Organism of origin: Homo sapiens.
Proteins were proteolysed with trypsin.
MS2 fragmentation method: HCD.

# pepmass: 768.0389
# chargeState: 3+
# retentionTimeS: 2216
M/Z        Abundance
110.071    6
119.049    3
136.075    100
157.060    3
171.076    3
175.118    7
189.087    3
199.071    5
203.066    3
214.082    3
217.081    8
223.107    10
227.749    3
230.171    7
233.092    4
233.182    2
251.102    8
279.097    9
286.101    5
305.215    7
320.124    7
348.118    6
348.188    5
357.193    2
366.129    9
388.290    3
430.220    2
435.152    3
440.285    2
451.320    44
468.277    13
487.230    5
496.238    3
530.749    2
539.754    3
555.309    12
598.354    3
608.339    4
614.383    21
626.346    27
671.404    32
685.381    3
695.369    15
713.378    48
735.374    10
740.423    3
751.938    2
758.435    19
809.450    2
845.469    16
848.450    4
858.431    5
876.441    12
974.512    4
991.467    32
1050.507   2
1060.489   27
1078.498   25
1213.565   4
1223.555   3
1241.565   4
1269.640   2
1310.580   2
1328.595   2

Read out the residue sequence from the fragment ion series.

The neutral mass is 2301.095 Da for the 3+ precursor at m/z 768.0389.

y fragments, read from the C-terminus, starting with one water and one proton (19.018):
y1 451.320: +432.302 = K(+304.21)
y2 614.383: +163.063 = Y
y3 671.404: +57.021 = G
y4 758.435: +87.031 = S
y5 845.469: +87.034 = S
y6 974.512: +129.043 = E
The last y ion falls 1327.59 short of MH+, which corresponds to a gap that this step does not resolve

b series, read from the N-terminus, starting from a proton (1.007):
b1 468.277: +467.270 = Y with the terminal +304.21
b2 555.309: +87.032 = S
b3 626.346: +71.037 = A
b4 713.378: +87.032 = S
b5 876.441: +163.063 = Y
b6 991.467: +115.026 = D
b7 1078.498: +87.031 = S
b8 1241.565: +163.067 = Y
b9 1328.595: +87.030 = S

This spectrum was matched to [+304.2071]-YSASYDSYSESSGYK[+304.2071], which has a computed mass of 2301.093 Da.

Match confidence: 0.99
Peak annotations: 136.08: imm. Y, 189.09: int(SE-CO), 199.07: int(SE-H2O), 203.07: int(DS), 217.08: int(SE), 223.11: int(SY-CO), 233.09: int(SY-H2O), 251.10: int(SY), 279.10: int(YD), 305.22: tag ion, 348.12: int(SYD-H2O), 366.13: int(SYD), 440.29: a1, 451.32: y1, 468.28: b1, 555.31: b2, 598.35: a3, 608.34: b3-H2O, 614.38: y2, 626.35: b3, 671.40: y3, 685.38: a4, 695.37: b4-H2O, 713.38: b4, 740.42: y4-H2O, 758.44: y4, 845.47: y5, 848.45: a5, 858.43: b5-H2O, 876.44: b5, 974.51: y6, 991.47: b6, 1050.51: a7, 1060.49: b7-H2O, 1078.50: b7, 1213.57: a8, 1223.56: b8-H2O, 1241.57: b8, 1310.58: b9-H2O, 1328.60: b9